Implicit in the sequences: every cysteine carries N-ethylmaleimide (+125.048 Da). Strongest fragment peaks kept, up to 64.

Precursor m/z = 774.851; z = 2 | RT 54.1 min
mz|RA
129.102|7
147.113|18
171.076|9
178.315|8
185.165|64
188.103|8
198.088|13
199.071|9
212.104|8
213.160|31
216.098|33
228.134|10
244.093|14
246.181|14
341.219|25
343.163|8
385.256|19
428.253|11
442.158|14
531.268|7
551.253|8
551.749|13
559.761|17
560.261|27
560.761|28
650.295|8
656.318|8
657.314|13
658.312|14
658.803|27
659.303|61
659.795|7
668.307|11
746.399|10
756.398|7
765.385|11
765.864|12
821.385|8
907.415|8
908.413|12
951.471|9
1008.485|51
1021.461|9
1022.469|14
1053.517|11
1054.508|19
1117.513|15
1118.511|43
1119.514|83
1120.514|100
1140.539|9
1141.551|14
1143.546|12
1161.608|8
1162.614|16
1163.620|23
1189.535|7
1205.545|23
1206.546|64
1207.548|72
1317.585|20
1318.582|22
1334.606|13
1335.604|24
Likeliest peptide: [Gln->pyro-Glu]-QSGEGVGPQEYVGMK
Probability correct: 0.90
Calculated mass: 1547.6926 Da; Share of listed intensity explained: 9%; Neutral mass: 1547.687 Da
Ion assignments:
129.102  y_1-H2O
147.113  y_1
171.076  a_2
199.071  b_2
442.158  b_5
951.471  y_8
1008.485  y_9

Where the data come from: Organisms in this study: Yarrowia lipolytica and Rhodotorula toruloides. Experimental condition: strain: IFO0880; material: cells; method: label-free data-dependent acquisition, Orbitrap Fusion Lumos. For digestion, trypsin was used. Fragmented using HCD.